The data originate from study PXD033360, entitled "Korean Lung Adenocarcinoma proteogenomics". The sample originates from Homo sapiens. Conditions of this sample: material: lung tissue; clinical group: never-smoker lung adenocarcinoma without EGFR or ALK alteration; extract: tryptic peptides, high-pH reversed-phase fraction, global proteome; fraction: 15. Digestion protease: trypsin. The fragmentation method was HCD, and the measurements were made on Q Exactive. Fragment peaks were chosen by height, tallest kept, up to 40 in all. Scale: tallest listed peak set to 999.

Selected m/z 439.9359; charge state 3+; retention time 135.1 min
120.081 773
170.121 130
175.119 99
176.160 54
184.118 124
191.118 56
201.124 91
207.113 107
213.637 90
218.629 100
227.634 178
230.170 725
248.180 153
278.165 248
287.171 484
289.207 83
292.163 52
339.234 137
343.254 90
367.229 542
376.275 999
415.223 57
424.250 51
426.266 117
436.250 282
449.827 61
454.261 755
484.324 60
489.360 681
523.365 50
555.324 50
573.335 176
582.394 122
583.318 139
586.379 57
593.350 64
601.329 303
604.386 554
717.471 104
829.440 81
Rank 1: [TMT6plex]-HSFLDLK[TMT6plex] 80%; [TMT6plex]-HSFIDLK[TMT6plex] 20%
The sequence fits with Ile and with Leu.
Precursor neutral mass: 1316.786 Da
Peak annotations (best match):
y(1) 376.275
y(2) 489.360
y(3) 604.386
y(4) 717.471
b(1) 367.229
b(1)^2+ 184.118
b(2) 454.261
b(2)^2+ 227.634
b(3) 601.329
b(5) 829.440
b(5)^2+ 415.223
y(3)-18 586.379
b(2)-18 436.250
b(2)-18^2+ 218.629
b(3)-18 583.318
b(3)-18^2+ 292.163
a(1) 339.234
a(2) 426.266
a(3) 573.335
imm. F 120.081
cleaved tag 230.170